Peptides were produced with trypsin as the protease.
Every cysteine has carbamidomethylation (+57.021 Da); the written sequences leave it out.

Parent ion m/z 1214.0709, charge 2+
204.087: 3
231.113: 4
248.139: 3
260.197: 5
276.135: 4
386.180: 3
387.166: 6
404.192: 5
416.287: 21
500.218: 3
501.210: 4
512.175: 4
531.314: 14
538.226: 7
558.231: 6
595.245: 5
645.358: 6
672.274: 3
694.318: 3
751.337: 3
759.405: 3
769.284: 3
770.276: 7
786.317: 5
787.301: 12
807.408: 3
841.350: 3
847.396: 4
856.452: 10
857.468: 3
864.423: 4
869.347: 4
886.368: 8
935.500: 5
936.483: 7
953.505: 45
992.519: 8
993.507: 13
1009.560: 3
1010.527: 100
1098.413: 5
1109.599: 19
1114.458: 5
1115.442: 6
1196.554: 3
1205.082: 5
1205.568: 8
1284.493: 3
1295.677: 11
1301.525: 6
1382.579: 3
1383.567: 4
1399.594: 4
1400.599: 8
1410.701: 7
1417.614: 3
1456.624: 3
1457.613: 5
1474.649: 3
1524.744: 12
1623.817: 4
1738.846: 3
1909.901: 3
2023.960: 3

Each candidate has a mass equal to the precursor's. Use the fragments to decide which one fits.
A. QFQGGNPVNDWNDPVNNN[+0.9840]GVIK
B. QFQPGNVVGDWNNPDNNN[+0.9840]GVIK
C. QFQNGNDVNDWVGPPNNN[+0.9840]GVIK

Which one? C, QFQNGNDVNDWVGPPNNN[+0.9840]GVIK. Per candidate, the matched b and y ions number 9 for A, 8 for B and 20 for C.

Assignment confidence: high, 99%
Marked peaks: 1010.527 (y10); 953.505 (y9); 416.287 (y4); 1109.599 (y11); 531.314 (y5); 993.507 (y10-NH3); 1524.744 (y14); 787.301 (b7-NH3); 1295.677 (y12); 856.452 (y8); 1400.599 (b12-NH3); 1205.568 (precursor-NH3^2); 886.368 (b8-NH3); 936.483 (y9-NH3); 538.226 (int PPNNN[+0.9840]); 1410.701 (y13); 1115.442 (b10-NH3); 387.166 (b3-NH3); 645.358 (y6); 558.231 (b5-NH3); 1301.525 (b11-NH3); 260.197 (y2); 404.192 (b3); 786.317 (b7-H2O); 1114.458 (b10-H2O); 1457.613 (b13-NH3); 595.245 (int PPNNN[+0.9840]G); 1623.817 (y15); 1399.594 (b12-H2O); 276.135 (b2); 501.210 (b4-NH3); 1738.846 (y16); 672.274 (b6-NH3); 1909.901 (y18); 1417.614 (b12); 248.139 (a2); 2023.960 (y19); 386.180 (b3-H2O); 1456.624 (b13-H2O); 1474.649 (b13); 759.405 (y7)